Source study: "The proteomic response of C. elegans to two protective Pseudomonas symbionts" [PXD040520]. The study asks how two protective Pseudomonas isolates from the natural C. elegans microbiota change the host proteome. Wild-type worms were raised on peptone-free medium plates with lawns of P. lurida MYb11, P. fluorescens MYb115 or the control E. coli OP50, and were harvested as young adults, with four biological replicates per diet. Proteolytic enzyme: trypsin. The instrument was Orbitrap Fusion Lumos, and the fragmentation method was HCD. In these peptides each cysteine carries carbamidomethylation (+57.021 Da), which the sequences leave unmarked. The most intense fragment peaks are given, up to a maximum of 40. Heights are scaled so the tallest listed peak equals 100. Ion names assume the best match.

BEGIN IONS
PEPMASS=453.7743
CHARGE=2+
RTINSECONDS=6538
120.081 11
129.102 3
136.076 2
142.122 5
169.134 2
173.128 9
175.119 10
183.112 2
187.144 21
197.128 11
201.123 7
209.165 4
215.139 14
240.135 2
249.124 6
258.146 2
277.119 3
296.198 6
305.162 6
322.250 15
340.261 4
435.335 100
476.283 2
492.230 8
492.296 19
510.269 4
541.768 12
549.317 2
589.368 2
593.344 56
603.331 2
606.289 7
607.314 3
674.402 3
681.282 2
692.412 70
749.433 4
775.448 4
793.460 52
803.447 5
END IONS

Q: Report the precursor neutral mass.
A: That works out to 905.534 Da: (m/z − 1.00728) × 2.

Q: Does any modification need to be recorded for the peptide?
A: No reportable modification.

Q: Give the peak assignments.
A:
- y1 +R, 175.12
- y4 +GIF, 492.30
- y5 +T, 593.34
- y6 +V, 692.41
- y7 +T, 793.46
- b2 +IT, 215.14
- y2-NH3, 305.16
- y6-H2O, 674.40
- y7-H2O, 775.45
- b2-H2O, 197.13
- b3-H2O, 296.20
- a2, 187.14
- int. TV-CO, 173.13
- int. TV-H2O, 183.11
- int. TV, 201.12
- int. VTG-H2O, 240.14
- int. VTG, 258.15
- imm. F, 120.08

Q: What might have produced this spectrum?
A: ITVTGIFR (0.99)

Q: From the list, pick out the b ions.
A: b2.

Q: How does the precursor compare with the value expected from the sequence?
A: That is an error of +0.7 ppm, since the calculated m/z is 453.7740.

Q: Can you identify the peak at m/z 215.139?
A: Ion: b2. m/z: 215.139. Corresponds to the first 2 residues (IT), charge 1+.

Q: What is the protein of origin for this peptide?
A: DNA replication licensing factor mcm-4 (mcm-4, Q95XQ8), residues 351 to 358.